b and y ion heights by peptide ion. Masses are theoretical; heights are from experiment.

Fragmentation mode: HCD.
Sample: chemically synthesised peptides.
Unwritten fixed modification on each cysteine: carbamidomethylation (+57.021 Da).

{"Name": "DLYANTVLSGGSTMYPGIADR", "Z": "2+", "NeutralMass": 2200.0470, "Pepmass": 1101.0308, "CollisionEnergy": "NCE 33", "peaks": [[175.119, 100, "y1"], [229.118, 43, "b2"], [290.146, 11, "y2"], [361.183, 26, "y3"], [392.182, 32, "b3"], [531.289, 13, "y5"], [628.341, 100, "y6"], [791.405, 17, "y7"], [922.445, 17, "y8"]]}

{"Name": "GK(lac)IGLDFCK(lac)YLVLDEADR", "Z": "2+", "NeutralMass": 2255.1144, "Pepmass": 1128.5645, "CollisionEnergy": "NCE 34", "peaks": [[175.119, 44, "y1"], [258.145, 100, "b2"], [290.146, 5, "y2"], [361.183, 18, "y3"], [371.229, 16, "b3"], [428.250, 17, "b4"], [490.226, 59, "y4"], [541.334, 3, "b5"], [605.253, 32, "y5"], [718.337, 59, "y6"], [803.430, 3, "b7"], [817.405, 39, "y7"], [930.489, 38, "y8"], [1093.552, 51, "y9"], [1293.668, 30, "y10"], [1885.900, 5, "y15"]]}

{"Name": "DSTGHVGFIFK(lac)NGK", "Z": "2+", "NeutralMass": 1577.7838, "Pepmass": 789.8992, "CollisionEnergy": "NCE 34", "peaks": [[147.113, 54, "y1"], [204.134, 42, "y2"], [318.177, 75, "y3"], [457.722, 60, "b9 2+"], [498.194, 100, "b5"], [518.293, 44, "y4"], [597.263, 48, "b6"], [609.835, 17, "y10 2+"], [654.284, 17, "b7"], [665.362, 44, "y5"], [732.386, 12, "y13 2+"], [778.446, 11, "y6"], [801.353, 38, "b8"], [914.437, 85, "b9"], [982.536, 73, "y8"], [1061.505, 20, "b10"], [1081.604, 49, "y9"], [1261.621, 11, "b11"]]}

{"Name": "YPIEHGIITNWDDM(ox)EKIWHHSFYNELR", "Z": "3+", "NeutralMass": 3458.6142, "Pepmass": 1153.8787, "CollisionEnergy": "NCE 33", "peaks": [[175.119, 1, "y1"], [261.123, 5, "b2"], [374.207, 2, "b3"], [503.250, 5, "b4"], [720.351, 2, "b12 2+"], [777.865, 8, "b13 2+"], [923.499, 12, "b8"], [1024.546, 2, "b9"], [1138.589, 5, "b10"], [1324.668, 4, "b11"], [1439.695, 5, "b12"], [1501.734, 100, "y11"], [1554.722, 7, "b13"]]}

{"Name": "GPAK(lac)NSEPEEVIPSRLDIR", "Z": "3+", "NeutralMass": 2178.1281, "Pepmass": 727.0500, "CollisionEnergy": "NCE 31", "peaks": [[155.081, 23, "b2"], [175.119, 14, "y1"], [226.119, 10, "b3"], [288.203, 100, "y2"], [426.235, 15, "b4"], [428.754, 2, "y7 2+"], [485.296, 4, "y8 2+"], [491.727, 1, "b9 2+"], [516.314, 1, "y4"], [534.830, 1, "y9 2+"], [540.278, 3, "b5"], [599.351, 6, "y10 2+"], [627.310, 1, "b6"], [662.325, 1, "b12 2+"], [663.872, 1, "y11 2+"], [712.399, 28, "y12 2+"], [754.367, 1, "b14 2+"], [756.352, 3, "b7"], [759.447, 1, "y6"], [776.920, 10, "y13 2+"], [820.436, 19, "y14 2+"], [856.500, 1, "y7"], [877.458, 47, "y15 2+"], [946.473, 2, "b17 2+"], [969.584, 1, "y8"], [977.516, 11, "y16 2+"], [982.448, 1, "b9"], [1013.034, 10, "y17 2+"], [1061.561, 1, "y18 2+"], [1068.652, 1, "y9"], [1111.490, 2, "b10"], [1210.559, 1, "b11"], [1323.643, 2, "b12"]]}

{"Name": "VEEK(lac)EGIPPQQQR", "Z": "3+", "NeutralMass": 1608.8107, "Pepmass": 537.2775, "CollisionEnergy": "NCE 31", "peaks": [[175.119, 58, "y1"], [229.118, 18, "b2"], [303.178, 6, "y2"], [328.677, 25, "y5 2+"], [344.163, 7, "b5 2+"], [358.161, 9, "b3"], [372.674, 4, "b6 2+"], [377.204, 100, "y6 2+"], [431.236, 9, "y3"], [558.277, 8, "b4"], [590.298, 2, "b10 2+"], [626.836, 1, "y10 2+"], [656.347, 45, "y5"], [687.320, 12, "b5"], [744.341, 12, "b6"], [753.400, 65, "y6"], [857.425, 13, "b7"], [866.484, 1, "y7"], [1052.548, 1, "y9"]]}

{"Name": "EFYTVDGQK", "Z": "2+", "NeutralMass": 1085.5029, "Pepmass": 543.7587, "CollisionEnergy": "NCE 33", "peaks": [[147.113, 73, "y1"], [275.171, 10, "y2"], [277.118, 22, "b2"], [332.193, 57, "y3"], [405.703, 2, "y7 2+"], [440.182, 2, "b3"], [447.220, 66, "y4"], [479.237, 8, "y8 2+"], [546.288, 58, "y5"], [647.336, 100, "y6"], [810.399, 82, "y7"], [940.405, 3, "b8"], [957.468, 9, "y8"]]}

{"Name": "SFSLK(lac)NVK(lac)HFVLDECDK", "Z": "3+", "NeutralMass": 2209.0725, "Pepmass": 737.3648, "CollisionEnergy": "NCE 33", "peaks": [[147.113, 30, "y1"], [235.108, 100, "b2"], [262.140, 32, "y2"], [322.140, 50, "b3"], [375.195, 2, "b6 2+"], [435.224, 4, "b4"], [593.317, 3, "b9 2+"], [830.441, 4, "b13 2+"], [974.977, 3, "b15 2+"]]}

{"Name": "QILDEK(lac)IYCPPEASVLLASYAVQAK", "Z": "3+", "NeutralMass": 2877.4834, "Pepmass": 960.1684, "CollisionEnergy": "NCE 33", "peaks": [[147.113, 100, "y1"], [218.150, 71, "y2"], [242.150, 39, "b2"], [346.208, 85, "y3"], [445.277, 71, "y4"], [516.314, 63, "y5"], [666.829, 98, "b10 2+"], [679.377, 34, "y6"], [766.409, 34, "y7"], [822.454, 46, "y16 2+"]]}

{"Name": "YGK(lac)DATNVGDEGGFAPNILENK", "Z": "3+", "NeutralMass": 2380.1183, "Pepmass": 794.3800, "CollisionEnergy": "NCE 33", "peaks": [[147.113, 22, "y1"], [221.092, 4, "b2"], [261.156, 29, "y2"], [390.198, 17, "y3"], [414.235, 23, "y7 2+"], [421.208, 25, "b3"], [503.282, 42, "y4"], [536.235, 24, "b4"], [607.272, 9, "b5"], [616.366, 15, "y5"], [708.320, 11, "b6"], [730.409, 9, "y6"], [822.363, 12, "b7"], [827.462, 100, "y7"], [898.499, 37, "y8"], [921.431, 15, "b8"], [978.453, 9, "b9"], [1045.568, 7, "y9"], [1093.480, 13, "b10"], [1102.589, 11, "y10"], [1159.611, 20, "y11"], [1336.565, 13, "b13"]]}

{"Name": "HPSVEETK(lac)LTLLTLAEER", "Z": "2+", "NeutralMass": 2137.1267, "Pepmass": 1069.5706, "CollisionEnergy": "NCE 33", "peaks": [[175.119, 26, "y1"], [235.119, 100, "b2"], [304.162, 8, "y2"], [504.241, 5, "y4"], [617.325, 5, "y5"], [718.373, 9, "y6"], [831.457, 11, "y7"], [944.541, 6, "y8"], [1001.041, 7, "y17 2+"], [1045.589, 24, "y9"], [1158.673, 21, "y10"], [1358.789, 10, "y11"], [1459.837, 19, "y12"], [1588.879, 13, "y13"], [1717.922, 8, "y14"], [1816.990, 13, "y15"], [1904.022, 23, "y16"]]}

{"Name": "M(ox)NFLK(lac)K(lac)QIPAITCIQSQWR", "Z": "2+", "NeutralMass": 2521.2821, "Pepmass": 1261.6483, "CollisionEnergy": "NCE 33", "peaks": [[175.119, 17, "y1"], [262.086, 56, "b2"], [361.198, 13, "y2"], [409.154, 100, "b3"], [489.257, 5, "y3"], [522.238, 34, "b4"], [576.289, 18, "y4"], [631.819, 6, "y10 2+"], [704.347, 22, "y5"], [722.354, 24, "b5"], [922.470, 14, "b6"], [1050.529, 9, "b7"]]}

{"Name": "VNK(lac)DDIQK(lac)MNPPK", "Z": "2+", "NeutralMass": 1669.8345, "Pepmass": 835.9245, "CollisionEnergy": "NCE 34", "peaks": [[147.113, 7, "y1"], [214.119, 8, "b2"], [244.166, 29, "y2"], [341.218, 100, "y3"], [414.235, 15, "b3"], [455.261, 19, "y4"], [529.262, 2, "b4"], [586.302, 9, "y5"], [644.289, 4, "b5"], [729.369, 3, "y11 2+"], [757.373, 2, "b6"], [786.418, 17, "y6"], [885.431, 1, "b7"], [914.476, 20, "y7"], [1027.560, 10, "y8"], [1085.547, 2, "b8"], [1142.587, 15, "y9"], [1257.614, 25, "y10"], [1457.730, 7, "y11"]]}

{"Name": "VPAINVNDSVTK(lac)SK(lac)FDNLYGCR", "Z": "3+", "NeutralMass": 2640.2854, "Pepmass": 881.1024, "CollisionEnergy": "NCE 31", "peaks": [[175.119, 12, "y1"], [197.128, 4, "b2"], [268.166, 5, "b3"], [381.250, 3, "b4"], [392.171, 3, "y3"], [495.293, 7, "b5"], [555.234, 2, "y4"], [594.361, 3, "b6"], [699.367, 1, "b13 2+"], [708.404, 3, "b7"], [782.361, 1, "y6"], [799.425, 2, "b14 2+"], [823.431, 4, "b8"], [872.959, 4, "b15 2+"], [909.938, 100, "y14 2+"], [910.463, 4, "b9"], [987.494, 1, "b17 2+"], [1009.531, 6, "b10"], [1044.036, 1, "b18 2+"], [1110.579, 1, "b11"], [1125.568, 1, "b19 2+"], [1310.695, 2, "b12"], [1397.727, 2, "b13"], [1597.843, 1, "b14"]]}